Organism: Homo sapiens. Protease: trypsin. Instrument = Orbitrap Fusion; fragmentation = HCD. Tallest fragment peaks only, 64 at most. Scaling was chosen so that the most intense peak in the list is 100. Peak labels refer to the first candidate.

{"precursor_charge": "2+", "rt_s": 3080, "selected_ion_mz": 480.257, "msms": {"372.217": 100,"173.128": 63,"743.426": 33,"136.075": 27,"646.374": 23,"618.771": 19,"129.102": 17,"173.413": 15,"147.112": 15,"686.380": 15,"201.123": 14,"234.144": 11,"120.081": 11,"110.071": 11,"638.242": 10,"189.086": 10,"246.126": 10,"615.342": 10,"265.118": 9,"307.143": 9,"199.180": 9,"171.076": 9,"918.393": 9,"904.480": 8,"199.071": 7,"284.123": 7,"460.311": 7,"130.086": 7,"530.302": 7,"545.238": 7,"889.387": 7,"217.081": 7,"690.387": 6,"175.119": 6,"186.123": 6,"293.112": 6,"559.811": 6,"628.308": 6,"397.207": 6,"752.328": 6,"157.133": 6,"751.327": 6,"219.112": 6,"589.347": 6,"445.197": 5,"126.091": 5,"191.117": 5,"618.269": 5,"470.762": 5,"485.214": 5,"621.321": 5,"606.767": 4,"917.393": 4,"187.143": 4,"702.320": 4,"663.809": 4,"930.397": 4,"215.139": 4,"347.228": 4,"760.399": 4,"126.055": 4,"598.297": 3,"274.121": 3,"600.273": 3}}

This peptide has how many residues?
Residues: 9.

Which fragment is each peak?
129.102: y1-H2O | 130.086: y1-NH3 | 147.112: y1 | 189.086: a2 | 199.071: b2-H2O | 217.081: b2 | 234.144: y2 | 284.123: int PGE | 347.228: y3 | 372.217: y7++ | 397.207: int PGEL | 460.311: y4 | 646.374: y6 | 743.426: y7

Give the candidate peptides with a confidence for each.
ESPGELISK
Estimated confidence: 99%
Alternative assignments: n/a

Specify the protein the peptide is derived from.
Nesprin-2 (SYNE2, Q8WXH0), residues 872 to 880.